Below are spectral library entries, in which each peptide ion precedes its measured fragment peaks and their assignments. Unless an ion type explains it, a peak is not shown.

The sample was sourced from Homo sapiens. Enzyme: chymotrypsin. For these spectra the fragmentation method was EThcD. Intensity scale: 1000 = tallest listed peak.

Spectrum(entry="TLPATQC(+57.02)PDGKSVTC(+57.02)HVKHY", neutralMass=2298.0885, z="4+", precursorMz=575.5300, productMz=np.array([557.764, 558.266, 621.814, 629.362, 667.344, 695.659, 707.837, 712.354, 728.014, 737.371, 817.386, 886.443, 935.448, 950.925, 999.497, 1091.511, 1115.528, 1186.586]), rel=np.array([483, 490, 273, 382, 417, 491, 304, 491, 437, 880, 564, 376, 391, 260, 735, 529, 524, 1000]), annotation=["z9++", "z9++ 13C", "z10++", "c6", "z5", "y18+++", "z12++", "c19+++", "z19+++", "c14++", "c15++", "c8", "c17++", "z16++", "c18++", "z19++", "z9+H", "c11"])
ID confidence: confident, 99%

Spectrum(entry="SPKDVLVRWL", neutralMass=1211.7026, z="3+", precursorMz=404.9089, productMz=np.array([330.213, 445.241, 456.785, 458.263, 527.283, 544.309, 549.824, 557.330, 573.350, 640.364, 657.393, 670.416, 686.432, 756.461, 769.483, 884.511, 912.559]), rel=np.array([419, 357, 212, 178, 131, 1000, 434, 110, 431, 101, 162, 947, 93, 315, 302, 341, 84]), annotation=["c3", "c4", "c8++", "z3", "b5", "c5", "c9++", "z4", "y4", "b6", "c6", "z5", "y5", "c7", "z6", "z7", "c8"])
ID confidence: confident, 99%

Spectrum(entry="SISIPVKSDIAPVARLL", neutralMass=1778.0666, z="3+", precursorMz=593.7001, productMz=np.array([334.726, 401.287, 456.306, 472.324, 556.321, 614.387, 668.445, 689.925, 723.464, 738.457, 742.482, 746.465, 776.465, 781.973, 782.475, 789.983, 829.514, 833.006, 836.548, 838.515, 944.541, 951.574, 967.593, 1038.606, 1054.621, 1057.625, 1111.636, 1166.701, 1225.711, 1266.773, 1324.782, 1395.818, 1475.906, 1476.912, 1551.919, 1563.943, 1665.001]), rel=np.array([356, 199, 418, 329, 404, 459, 515, 156, 840, 983, 612, 99, 792, 263, 376, 469, 745, 1000, 403, 184, 491, 463, 185, 547, 99, 836, 300, 356, 98, 114, 630, 442, 149, 678, 159, 306, 177]), annotation=["y6++", "y3", "z4", "y4", "b11++", "c6", "y6", "y13++", "z7", "z14++", "c7", "y14++", "c15++", "z15++", "z15++ 13C", "y15++", "c8", "c16++", "z8", "z16++", "c9", "z9", "y9", "z10", "y10", "c10", "b11", "z11", "c12", "z12+H", "c13", "c14", "z14", "z14+H", "c15", "z15+H", "c16"])
ID confidence: probable, 90%

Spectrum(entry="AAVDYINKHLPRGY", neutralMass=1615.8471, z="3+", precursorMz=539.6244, productMz=np.array([374.203, 622.836, 630.843, 680.351, 698.395, 726.380, 726.907, 764.395, 854.475, 892.487, 1081.604, 1239.682, 1244.661, 1245.671, 1359.693, 1360.701]), rel=np.array([313, 258, 156, 238, 302, 297, 651, 181, 231, 302, 171, 411, 578, 1000, 108, 456]), annotation=["c4", "z10++", "y10++", "z11++", "c12++", "z6", "c13++", "c7", "z7", "c8", "z9", "c11", "z10", "z10+H", "z11", "z11+H"])
ID confidence: confident, 99%

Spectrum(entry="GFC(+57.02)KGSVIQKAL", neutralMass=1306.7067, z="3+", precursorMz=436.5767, productMz=np.array([177.102, 205.097, 286.692, 315.215, 365.128, 368.676, 382.154, 425.218, 430.571, 443.274, 459.293, 510.249, 552.315, 556.357, 561.808, 567.271, 572.376, 588.814, 597.326, 617.841, 736.345, 742.459, 753.371, 758.477, 799.480, 815.499, 866.455, 927.574, 943.592, 994.513, 1122.610, 1234.669, 1235.679]), rel=np.array([44, 59, 45, 84, 121, 36, 383, 75, 50, 656, 127, 478, 153, 195, 856, 450, 70, 39, 763, 69, 58, 538, 257, 399, 402, 204, 1000, 647, 50, 468, 99, 53, 112]), annotation=["a2", "b2", "y5++", "z3", "b3", "b7++", "c3", "b8++", "p-H2O+++", "z4", "y4", "c4", "y10++", "z5", "c10++", "c5", "y5", "b11++", "c11++", "z11++", "b7", "z7", "c7", "y7", "z8", "y8", "c8", "z9", "y9", "c9", "c10", "z11", "z11+H"])
ID confidence: confident, 99%

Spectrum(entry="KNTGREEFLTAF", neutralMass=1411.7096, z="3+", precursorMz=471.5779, productMz=np.array([166.086, 237.123, 243.145, 260.172, 418.241, 490.252, 588.804, 597.318, 624.322, 632.836, 832.427, 979.496, 996.490, 1154.559]), rel=np.array([409, 92, 80, 294, 332, 161, 175, 392, 1000, 609, 124, 276, 396, 385]), annotation=["y1", "y2", "b2", "c2", "c4", "c8++", "b10++", "c10++", "b11++", "c11++", "c7", "c8", "z8", "z10"])
ID confidence: confident, 99%